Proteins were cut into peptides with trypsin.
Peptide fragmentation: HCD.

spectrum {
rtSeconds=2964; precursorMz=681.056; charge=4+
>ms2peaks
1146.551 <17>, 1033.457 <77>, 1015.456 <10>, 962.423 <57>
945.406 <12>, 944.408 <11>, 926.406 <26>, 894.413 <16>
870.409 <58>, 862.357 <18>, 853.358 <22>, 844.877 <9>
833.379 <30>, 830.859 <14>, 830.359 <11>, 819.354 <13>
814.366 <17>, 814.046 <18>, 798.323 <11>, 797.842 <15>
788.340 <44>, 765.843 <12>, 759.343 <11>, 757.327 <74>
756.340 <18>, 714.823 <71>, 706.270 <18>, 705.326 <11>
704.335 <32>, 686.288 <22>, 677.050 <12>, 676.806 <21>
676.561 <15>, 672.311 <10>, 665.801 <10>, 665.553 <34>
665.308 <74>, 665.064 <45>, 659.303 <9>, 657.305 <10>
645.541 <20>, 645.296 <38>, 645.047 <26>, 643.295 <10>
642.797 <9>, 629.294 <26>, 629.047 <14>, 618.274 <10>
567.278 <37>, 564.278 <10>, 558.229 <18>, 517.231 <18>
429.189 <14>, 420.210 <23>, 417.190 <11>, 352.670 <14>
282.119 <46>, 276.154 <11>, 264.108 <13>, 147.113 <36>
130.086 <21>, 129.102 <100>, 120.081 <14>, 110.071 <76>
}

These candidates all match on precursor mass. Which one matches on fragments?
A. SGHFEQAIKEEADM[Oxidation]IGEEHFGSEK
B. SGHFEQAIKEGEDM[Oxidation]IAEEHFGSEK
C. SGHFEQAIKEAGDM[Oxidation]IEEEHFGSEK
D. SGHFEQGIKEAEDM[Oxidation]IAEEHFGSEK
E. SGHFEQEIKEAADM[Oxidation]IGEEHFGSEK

Selected: B, SGHFEQAIKEGEDM[Oxidation]IAEEHFGSEK.

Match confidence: 99%
Peaks accounted for:
| m/z | ion |
|---|---|
| 147.113 | y1 |
| 276.154 | y2 |
| 420.210 | y4 |
| 567.278 | y5 |
| 704.335 | y6 |
| 352.670 | y6^2 |
| 833.379 | y7 |
| 417.190 | y7^2 |
| 962.423 | y8 |
| 1033.457 | y9 |
| 517.231 | y9^2 |
| 1146.551 | y10 |
| 797.842 | y14^2 |
| 862.357 | y15^2 |
| 926.406 | y16^2 |
| 814.046 | y21^3 |
| 645.047 | y22^4 |
| 659.303 | y23^4 |
| 282.119 | b3 |
| 429.189 | b4 |
| 558.229 | b5 |
| 686.288 | b6 |
| 757.327 | b7 |
| 870.409 | b8 |
| 564.278 | b10^2 |
| 657.305 | b12^2 |
| 714.823 | b13^2 |
| 788.340 | b14^2 |
| 844.877 | b15^2 |
| 129.102 | y1-18 |
| 130.086 | y1-17 |
| 944.408 | y8-18 |
| 945.406 | y8-17 |
| 1015.456 | y9-18 |
| 765.843 | y14-64^2 |
| 830.359 | y15-64^2 |
| 853.358 | y15-18^2 |
| 894.413 | y16-64^2 |
| 264.108 | b3-18 |
| 676.561 | p-18^4 |
| 676.806 | p-17^4 |
| 110.071 | imm H |
| 120.081 | imm F |
| 645.296 | y22^4 isotope |
| 645.541 | y22^4 2nd isotope |
| 830.859 | y15-64^2 isotope |